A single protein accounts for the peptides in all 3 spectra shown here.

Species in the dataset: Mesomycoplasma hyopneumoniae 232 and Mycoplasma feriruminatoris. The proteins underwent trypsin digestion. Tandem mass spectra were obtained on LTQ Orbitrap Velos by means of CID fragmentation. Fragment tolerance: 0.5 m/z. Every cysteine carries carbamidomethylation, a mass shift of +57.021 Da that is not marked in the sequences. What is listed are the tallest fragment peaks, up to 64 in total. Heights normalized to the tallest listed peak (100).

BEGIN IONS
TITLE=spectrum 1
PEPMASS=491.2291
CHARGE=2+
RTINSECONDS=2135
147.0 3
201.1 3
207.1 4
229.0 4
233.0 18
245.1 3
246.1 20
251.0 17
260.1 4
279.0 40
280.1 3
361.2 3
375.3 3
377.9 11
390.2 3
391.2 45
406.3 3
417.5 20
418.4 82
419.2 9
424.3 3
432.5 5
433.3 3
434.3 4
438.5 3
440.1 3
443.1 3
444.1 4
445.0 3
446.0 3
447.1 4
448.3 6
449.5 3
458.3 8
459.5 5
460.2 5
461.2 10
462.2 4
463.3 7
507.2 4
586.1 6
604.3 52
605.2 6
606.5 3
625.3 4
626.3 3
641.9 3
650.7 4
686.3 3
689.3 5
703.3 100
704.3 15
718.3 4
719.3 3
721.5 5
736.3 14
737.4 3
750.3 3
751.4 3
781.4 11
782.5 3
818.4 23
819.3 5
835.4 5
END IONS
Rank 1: YDVENDVK, 0.99
Explained peaks:
ion	m/z
y1	147.0
y2	246.1
y3	361.2
y5	604.3
y6	703.3
y7	818.4
b2	279.0
b4	507.2
b6	736.3
b7	835.4
y4-NH3	458.3
y6-NH3	686.3
b6-H2O	718.3
a2	251.0
y5+i	605.2
y6+i	704.3
b6+i	737.4
y7+i	819.3

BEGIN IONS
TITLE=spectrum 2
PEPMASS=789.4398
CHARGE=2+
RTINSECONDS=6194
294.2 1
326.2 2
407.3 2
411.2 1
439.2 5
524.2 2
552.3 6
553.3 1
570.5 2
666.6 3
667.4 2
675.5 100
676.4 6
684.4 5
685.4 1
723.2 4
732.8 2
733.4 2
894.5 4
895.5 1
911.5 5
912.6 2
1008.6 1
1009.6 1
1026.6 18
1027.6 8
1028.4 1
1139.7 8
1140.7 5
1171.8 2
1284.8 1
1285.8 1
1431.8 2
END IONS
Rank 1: IDPLIDQVNYLFK, 0.90
Explained peaks:
ion	m/z
y3	407.3
y5	684.4
y7	911.5
y8	1026.6
y9	1139.7
y11(2+)	675.5
b3	326.2
b4	439.2
b10	1171.8
b11	1284.8
b12	1431.8
y5+i	685.4
y7+i	912.6
y8+i	1027.6
y9+i	1140.7
b11+i	1285.8

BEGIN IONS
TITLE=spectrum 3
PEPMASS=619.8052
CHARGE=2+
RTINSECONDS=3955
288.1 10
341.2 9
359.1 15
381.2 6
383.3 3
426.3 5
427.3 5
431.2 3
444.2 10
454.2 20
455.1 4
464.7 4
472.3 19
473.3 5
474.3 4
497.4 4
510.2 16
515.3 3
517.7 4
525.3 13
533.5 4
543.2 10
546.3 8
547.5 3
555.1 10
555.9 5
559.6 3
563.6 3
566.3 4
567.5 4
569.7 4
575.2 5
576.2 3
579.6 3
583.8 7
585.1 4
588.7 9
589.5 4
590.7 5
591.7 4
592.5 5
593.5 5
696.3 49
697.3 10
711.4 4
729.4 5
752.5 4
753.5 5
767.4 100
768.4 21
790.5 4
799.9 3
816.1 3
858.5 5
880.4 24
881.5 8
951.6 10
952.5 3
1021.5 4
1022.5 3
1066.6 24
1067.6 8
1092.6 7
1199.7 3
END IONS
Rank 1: TADAIAWEYAK, 0.99
Explained peaks:
ion	m/z
y3	381.2
y4	510.2
y5	696.3
y6	767.4
y7	880.4
y8	951.6
y9	1066.6
b3	288.1
b4	359.1
b5	472.3
b6	543.2
b7	729.4
b8	858.5
b9	1021.5
b10	1092.6
b4-H2O	341.2
b5-H2O	454.2
b6-H2O	525.3
b7-H2O	711.4
a6	515.3
b5-H2O+i	455.1
b5+i	473.3
y5+i	697.3
y6+i	768.4
y7+i	881.5
y8+i	952.5
b9+i	1022.5
y9+i	1067.6

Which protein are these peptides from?
5'-nucleotidase (ushA, Q5ZZQ6, Mesomycoplasma hyopneumoniae).

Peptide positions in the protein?
IDPLIDQVNYLFK (103-115), YDVENDVK (445-452), TADAIAWEYAK (487-497).

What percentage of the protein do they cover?
That is 32 of 714 residues, so 4%.